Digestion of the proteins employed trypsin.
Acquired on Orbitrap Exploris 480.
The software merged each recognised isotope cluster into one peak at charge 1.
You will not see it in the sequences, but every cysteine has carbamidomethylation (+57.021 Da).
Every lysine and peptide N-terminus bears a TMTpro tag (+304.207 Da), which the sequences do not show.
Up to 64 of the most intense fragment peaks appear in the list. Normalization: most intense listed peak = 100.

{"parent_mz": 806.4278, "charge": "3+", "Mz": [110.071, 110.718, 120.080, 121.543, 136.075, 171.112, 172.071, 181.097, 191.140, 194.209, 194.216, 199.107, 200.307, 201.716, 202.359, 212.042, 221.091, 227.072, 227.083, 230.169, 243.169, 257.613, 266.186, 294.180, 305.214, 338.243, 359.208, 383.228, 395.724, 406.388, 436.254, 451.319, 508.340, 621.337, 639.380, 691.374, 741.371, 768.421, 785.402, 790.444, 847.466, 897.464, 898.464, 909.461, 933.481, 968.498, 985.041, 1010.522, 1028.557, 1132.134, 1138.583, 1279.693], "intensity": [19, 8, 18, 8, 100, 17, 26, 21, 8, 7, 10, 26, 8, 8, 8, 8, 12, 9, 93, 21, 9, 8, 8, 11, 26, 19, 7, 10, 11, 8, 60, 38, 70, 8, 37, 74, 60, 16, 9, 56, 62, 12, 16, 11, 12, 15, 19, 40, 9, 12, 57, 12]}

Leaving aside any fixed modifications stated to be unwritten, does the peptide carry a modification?
No, nothing to report.

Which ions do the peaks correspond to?
Y immonium = 136.075, int. AV = 171.112, int. PT-H2O = 181.097, int. PT = 199.107, int. GY = 221.091, tag ion = 305.214, int. PTLA = 383.228, b1 = 436.254, y1 = 451.319, y2 = 508.340, y3 = 639.380, b4 = 691.374, y4 = 768.421, b5 = 790.444, b6 = 847.466, y5 = 897.464, y6 = 968.498, b7 = 1010.522, b8 = 1138.583, y9 = 1279.693

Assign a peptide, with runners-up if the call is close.
1. MPSAVGYQPTLAEEMGK (secure)

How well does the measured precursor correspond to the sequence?
Error -0.5 ppm vs. calculated m/z 806.4282.

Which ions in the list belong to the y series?
y1, y2, y3, y4, y5, y6 and y9.

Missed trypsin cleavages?
None.